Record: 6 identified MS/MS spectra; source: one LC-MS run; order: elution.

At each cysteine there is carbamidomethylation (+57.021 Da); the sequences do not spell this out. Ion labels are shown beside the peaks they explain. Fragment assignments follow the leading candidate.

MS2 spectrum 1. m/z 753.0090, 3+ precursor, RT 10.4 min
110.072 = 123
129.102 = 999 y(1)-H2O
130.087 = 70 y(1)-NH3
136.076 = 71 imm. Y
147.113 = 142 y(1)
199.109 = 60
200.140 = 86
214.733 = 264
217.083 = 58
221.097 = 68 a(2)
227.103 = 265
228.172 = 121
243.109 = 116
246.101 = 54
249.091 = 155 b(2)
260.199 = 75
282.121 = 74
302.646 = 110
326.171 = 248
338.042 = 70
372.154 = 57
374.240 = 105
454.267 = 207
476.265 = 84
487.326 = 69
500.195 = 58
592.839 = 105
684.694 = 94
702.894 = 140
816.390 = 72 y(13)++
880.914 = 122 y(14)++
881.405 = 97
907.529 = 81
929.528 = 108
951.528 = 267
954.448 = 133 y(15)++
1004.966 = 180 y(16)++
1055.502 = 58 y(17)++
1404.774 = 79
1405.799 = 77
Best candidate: M[+15.9949]TTFEESERESEYGYVRK
Posterior probability: 90%
Species: Brachypodium distachyon
Residues whose order the peaks leave open: E6-R17

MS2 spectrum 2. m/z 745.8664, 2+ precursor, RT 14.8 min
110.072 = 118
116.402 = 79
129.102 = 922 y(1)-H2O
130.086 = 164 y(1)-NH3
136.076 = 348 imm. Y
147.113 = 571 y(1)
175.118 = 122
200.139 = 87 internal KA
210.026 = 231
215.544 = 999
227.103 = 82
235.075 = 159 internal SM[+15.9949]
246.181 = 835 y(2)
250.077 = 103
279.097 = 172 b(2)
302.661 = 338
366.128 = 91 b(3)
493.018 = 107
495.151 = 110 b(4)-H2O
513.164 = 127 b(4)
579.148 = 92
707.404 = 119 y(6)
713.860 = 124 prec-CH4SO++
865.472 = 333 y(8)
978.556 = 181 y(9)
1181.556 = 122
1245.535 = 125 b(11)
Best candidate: YDSM[+15.9949]LGTFKADVK
Posterior probability: 99%
Species: Brachypodium distachyon
Residues whose order the peaks leave open: Y1-D2, G6-T7, F8-D11

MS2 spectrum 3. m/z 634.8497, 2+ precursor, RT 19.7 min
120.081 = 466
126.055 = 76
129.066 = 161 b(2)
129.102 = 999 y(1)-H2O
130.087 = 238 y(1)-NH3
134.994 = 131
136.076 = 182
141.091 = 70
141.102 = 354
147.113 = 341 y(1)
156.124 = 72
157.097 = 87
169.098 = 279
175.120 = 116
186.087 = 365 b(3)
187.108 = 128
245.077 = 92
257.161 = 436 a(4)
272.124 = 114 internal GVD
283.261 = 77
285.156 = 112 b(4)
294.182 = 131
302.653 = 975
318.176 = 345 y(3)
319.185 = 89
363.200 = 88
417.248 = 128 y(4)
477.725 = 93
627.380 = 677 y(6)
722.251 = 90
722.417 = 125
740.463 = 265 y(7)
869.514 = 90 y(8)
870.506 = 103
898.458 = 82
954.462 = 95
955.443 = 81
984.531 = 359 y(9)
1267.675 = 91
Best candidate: AGGVDELPLVGNK
Posterior probability: 99%
Species: Brachypodium distachyon
Residues whose order the peaks leave open: A1-G2, P8-L9, G11-N12

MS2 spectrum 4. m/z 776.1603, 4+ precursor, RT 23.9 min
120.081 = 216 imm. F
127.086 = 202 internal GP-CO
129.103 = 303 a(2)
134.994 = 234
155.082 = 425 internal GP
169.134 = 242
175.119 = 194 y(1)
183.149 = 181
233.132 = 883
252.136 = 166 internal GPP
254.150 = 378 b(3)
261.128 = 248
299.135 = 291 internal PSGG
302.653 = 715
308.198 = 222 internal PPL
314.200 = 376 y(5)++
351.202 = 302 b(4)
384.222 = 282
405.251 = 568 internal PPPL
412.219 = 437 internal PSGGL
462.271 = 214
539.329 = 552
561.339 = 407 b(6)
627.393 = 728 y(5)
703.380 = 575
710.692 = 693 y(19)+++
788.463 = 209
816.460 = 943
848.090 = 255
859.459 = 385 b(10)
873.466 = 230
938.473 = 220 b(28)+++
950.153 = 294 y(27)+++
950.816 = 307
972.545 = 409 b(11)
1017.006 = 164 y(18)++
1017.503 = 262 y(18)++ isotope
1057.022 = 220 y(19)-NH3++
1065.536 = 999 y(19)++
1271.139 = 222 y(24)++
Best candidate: VGPPPLPSGGLPGTENSDEARDFALPLKNR
Posterior probability: 90%
Species: Brachypodium distachyon
Residues whose order the peaks leave open: V1-P3, P5-L6, P7-G10, G13-L25, P26-K28

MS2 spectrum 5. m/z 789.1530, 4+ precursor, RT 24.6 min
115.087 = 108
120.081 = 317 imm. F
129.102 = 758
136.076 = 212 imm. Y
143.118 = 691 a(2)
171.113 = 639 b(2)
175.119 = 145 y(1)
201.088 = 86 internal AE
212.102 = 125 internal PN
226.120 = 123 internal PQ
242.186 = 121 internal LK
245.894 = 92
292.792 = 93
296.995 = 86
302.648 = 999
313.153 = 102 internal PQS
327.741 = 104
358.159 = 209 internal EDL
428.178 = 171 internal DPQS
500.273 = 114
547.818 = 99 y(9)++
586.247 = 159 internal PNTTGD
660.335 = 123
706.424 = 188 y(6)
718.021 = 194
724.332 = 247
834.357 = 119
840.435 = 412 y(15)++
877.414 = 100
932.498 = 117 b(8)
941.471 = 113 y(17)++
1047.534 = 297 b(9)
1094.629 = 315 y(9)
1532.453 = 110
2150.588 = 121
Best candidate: VAEDLLKYDPQSDPNTTGDPYKTLFVAR
Posterior probability: 90%
Species: Brachypodium distachyon
Residues whose order the peaks leave open: V1-A2, E3-Y8, P10-Q11, S12-D13, P14-D19, P20-K22, T23-A27

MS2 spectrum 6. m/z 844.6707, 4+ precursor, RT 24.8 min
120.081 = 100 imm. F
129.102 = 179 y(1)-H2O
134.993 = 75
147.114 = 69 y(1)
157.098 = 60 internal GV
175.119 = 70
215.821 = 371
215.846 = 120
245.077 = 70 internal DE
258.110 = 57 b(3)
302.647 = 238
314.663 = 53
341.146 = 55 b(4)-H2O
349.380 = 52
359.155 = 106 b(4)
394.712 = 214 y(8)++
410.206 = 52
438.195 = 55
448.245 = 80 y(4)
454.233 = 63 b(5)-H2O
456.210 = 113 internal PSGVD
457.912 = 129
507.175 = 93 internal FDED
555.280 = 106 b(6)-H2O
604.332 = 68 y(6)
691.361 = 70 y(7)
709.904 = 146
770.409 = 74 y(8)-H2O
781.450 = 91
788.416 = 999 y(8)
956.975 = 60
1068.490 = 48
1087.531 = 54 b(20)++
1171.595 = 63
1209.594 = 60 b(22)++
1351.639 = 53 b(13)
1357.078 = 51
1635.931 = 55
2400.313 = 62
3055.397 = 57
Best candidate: AGETITFKNNAGFPHNIVFDEDAVPSGVDVSK
Posterior probability: 90%
Species: Brachypodium distachyon
Residues whose order the peaks leave open: A1-E3, I5-F13, P14-D20, E21-D22, A23-V24, G27-V28, D29-S31

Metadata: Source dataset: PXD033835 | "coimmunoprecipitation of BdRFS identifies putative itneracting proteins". The sample was obtained from Brachypodium distachyon. Conditions of this sample: material: leaf; health: healthy; extract: co-immunoprecipitation eluate, in-gel trypsin digest. Protein cleavage by trypsin. Tandem mass spectra were obtained on Q Exactive HF by means of HCD fragmentation.